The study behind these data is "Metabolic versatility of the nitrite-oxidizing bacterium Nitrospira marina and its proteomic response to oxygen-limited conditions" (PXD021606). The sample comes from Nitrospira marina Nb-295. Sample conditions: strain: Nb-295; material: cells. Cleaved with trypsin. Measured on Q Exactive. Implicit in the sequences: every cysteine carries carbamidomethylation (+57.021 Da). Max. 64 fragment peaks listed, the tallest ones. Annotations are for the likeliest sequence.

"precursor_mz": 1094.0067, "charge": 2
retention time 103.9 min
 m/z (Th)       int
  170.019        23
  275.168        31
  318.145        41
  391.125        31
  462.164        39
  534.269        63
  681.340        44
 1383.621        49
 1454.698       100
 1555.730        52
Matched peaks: 275.17 -> y3 | 534.27 -> y5 | 681.34 -> y6 | 1454.70 -> y13 | 1555.73 -> y14 | 318.15 -> b3 | 391.13 -> int M(+15.99)QD | 462.16 -> int AM(+15.99)QD
Best hit: VAM(+15.99)QDATAQMAMLQFMQAGK [90%]
Modified residues: oxidation on M3
Calculated mass: 2185.9992 Da
Mass error: -0.2 ppm
Protein: Aconitate hydratase A (acnA, A0A0K2G845)
Position in protein: 61-80
Observed mass: 2185.999 Da